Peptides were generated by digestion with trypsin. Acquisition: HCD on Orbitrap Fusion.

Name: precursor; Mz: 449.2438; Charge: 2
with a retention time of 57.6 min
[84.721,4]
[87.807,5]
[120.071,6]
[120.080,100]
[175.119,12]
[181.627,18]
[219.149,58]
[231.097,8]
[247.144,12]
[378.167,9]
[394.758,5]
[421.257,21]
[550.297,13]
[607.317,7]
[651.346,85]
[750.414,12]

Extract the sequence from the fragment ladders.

In neutral form, the 2+ precursor at m/z 449.2438 has a mass of 896.473 Da.

From the C-terminus, the y series, with water plus one proton (19.018) as its origin:
y1 175.119: +156.101 = R
y3 421.257: +246.138 = possibly F + V (order not shown)
y4 550.297: +129.040 = E
y5 651.346: +101.049 = T
y6 750.414: +99.068 = V
MH+ exceeds the last y ion by 147.07, corresponding to F

What the steps support is FVTE<gap 246.138>R; they leave the rest open.

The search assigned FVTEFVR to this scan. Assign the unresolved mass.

FV weighs 246.137, for the gap of 246.138.
Total: 896.476 Da calculated, 896.473 Da from the precursor.

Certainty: 99%
Peak labels:
m/z 175.12: y1
m/z 421.26: y3
m/z 550.30: y4
m/z 651.35: y5
m/z 750.41: y6
m/z 247.14: b2
m/z 219.15: a2
m/z 231.10: int(TE)
m/z 378.17: int(TEF)
m/z 120.08: imm. F